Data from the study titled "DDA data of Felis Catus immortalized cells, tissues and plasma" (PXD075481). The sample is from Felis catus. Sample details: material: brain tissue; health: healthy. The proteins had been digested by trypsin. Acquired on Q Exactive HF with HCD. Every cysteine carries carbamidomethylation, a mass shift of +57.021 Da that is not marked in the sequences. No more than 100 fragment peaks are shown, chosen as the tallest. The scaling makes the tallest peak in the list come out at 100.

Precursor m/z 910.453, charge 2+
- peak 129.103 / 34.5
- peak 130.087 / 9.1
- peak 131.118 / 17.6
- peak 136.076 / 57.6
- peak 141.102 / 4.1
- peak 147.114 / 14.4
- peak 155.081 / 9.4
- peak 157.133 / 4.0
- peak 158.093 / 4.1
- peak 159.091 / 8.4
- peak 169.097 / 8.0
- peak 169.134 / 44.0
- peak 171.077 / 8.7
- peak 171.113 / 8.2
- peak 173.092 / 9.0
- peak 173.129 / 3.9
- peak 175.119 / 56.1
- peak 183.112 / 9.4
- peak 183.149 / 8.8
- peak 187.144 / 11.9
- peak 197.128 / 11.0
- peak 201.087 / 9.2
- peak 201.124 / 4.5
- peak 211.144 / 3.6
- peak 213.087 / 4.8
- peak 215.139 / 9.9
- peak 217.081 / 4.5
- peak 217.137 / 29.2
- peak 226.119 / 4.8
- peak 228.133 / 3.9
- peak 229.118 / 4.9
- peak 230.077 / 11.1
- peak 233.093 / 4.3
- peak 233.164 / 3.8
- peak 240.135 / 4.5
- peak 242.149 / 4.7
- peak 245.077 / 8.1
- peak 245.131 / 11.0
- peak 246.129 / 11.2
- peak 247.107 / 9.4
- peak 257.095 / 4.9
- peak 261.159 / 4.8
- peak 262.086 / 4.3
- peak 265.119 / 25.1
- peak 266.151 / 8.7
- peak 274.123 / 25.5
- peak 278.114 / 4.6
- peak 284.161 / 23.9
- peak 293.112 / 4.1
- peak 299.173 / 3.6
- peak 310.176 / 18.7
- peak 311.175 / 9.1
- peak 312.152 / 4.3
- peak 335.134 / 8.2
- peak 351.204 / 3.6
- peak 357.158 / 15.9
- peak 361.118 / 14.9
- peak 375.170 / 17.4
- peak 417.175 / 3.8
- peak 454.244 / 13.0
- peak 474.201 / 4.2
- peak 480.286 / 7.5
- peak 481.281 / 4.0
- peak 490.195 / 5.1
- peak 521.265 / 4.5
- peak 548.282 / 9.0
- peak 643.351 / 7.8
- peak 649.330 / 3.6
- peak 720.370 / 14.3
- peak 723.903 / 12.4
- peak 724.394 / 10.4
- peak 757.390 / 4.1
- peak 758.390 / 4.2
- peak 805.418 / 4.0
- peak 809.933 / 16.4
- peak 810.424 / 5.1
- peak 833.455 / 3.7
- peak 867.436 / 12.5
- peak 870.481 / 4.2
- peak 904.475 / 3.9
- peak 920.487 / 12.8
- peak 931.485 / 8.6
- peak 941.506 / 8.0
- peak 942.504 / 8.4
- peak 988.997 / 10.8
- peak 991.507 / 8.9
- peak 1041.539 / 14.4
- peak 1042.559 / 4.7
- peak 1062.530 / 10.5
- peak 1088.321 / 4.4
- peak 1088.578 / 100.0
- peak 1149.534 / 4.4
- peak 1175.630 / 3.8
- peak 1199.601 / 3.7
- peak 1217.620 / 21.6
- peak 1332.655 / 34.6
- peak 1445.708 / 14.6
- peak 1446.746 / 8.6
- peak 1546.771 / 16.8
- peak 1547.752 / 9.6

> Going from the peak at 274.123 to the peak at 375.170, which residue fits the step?
The distance between the peaks is 101.047, which fits the residue mass of threonine (T), 101.048.

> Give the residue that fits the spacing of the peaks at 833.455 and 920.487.
For a gap of 87.032, the match is serine (S), with residue mass 87.032.

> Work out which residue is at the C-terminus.
It is arginine (R).

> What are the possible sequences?
1. LCTLDEPASLATMIER (very high)

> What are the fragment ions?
{"158.093": "y1-NH3", "175.119": "y1", "246.129": "a2", "274.123": "b2", "357.158": "b3-H2O", "375.170": "b3", "490.195": "internal-CTLD", "548.282": "y4", "649.330": "y5", "720.370": "y6", "833.455": "y7", "920.487": "y8", "1088.578": "y10", "1199.601": "y11-H2O", "1217.620": "y11", "1332.655": "y12", "1445.708": "y13", "1546.771": "y14"}
Probable second peptide in the scan: LMNDMTAVALNYGIYK, charge 2, m/z 908.95; its peaks: y1 147.114, b2 245.131, y2 310.176, b4 474.201, y4 480.286, y6 757.390, y8 941.506